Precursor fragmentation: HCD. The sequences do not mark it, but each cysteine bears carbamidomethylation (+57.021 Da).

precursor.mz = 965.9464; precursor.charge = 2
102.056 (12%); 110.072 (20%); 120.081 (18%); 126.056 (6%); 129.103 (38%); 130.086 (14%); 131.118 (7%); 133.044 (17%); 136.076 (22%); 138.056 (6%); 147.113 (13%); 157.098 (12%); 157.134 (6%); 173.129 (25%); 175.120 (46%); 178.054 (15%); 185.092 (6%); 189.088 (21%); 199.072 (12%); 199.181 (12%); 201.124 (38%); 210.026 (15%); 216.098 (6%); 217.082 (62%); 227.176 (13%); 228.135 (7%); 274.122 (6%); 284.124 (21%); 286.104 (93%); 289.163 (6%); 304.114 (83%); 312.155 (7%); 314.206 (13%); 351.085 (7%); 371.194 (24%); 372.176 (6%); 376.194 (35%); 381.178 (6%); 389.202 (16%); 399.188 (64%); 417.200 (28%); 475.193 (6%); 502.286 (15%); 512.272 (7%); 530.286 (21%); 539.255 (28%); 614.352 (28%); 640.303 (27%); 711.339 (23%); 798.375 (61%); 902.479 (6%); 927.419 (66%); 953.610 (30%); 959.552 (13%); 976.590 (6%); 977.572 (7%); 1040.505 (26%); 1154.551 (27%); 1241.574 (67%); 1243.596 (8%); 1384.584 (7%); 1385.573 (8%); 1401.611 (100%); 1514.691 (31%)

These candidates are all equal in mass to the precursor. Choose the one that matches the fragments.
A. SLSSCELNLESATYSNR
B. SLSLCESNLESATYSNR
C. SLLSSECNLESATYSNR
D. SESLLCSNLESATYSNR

Choose D, SESLLCSNLESATYSNR. Matched b and y ion counts: 11 for A, 12 for B, 12 for C and 17 for D.

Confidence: firm
Peak annotations:
102.06 Imm-E
133.04 Imm-C(cam)
136.08 Imm-Y
173.13 SL-CO internal
175.12 y1
189.09 a2
199.07 b2-H2O
199.18 LL-CO internal
201.12 SL internal
217.08 b2
227.18 LL internal
228.14 NL internal
274.12 LC internal
286.10 b3-H2O
289.16 y2
304.11 b3
314.21 SLL internal
376.19 y3
389.20 a4
399.19 b4-H2O
417.20 b4
502.29 a5
512.27 b5-H2O
530.29 b5
539.26 y4
640.30 y5
711.34 y6
798.38 y7
927.42 y8
1040.51 y9
1154.55 y10
1241.57 y11
1384.58 y12-NH3
1401.61 y12
1514.69 y13